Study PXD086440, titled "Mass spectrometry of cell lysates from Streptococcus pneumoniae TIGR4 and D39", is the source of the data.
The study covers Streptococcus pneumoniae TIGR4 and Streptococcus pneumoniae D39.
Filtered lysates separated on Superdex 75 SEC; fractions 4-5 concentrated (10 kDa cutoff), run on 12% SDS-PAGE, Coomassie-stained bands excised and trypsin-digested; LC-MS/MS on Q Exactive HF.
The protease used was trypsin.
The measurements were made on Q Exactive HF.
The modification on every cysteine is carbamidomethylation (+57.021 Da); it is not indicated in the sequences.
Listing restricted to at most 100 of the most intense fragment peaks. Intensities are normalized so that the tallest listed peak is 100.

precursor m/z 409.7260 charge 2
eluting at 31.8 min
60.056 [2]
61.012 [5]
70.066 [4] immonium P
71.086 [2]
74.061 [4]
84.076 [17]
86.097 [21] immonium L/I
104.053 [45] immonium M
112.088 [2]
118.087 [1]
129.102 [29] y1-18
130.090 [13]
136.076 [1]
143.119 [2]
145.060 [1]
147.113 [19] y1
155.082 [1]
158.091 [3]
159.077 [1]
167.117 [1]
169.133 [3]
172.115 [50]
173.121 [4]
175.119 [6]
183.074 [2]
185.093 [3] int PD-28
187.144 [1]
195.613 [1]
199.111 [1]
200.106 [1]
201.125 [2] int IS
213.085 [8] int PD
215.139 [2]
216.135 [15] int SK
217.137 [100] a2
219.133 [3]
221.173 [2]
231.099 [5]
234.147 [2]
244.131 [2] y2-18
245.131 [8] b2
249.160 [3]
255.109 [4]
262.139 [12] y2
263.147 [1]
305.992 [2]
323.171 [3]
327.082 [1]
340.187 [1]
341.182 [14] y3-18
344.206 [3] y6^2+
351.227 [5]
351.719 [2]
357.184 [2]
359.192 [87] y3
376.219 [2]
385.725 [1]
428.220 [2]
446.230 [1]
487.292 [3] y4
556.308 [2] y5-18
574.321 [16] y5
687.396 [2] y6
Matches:
1. MISKPDK [almost certain]
Mods: none
Calculated monoisotopic mass: 817.4368 Da
Error: +0.8 ppm
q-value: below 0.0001
Taxon: Streptococcus pneumoniae
Observed mass: 817.437 Da
Stretches of unproven order: none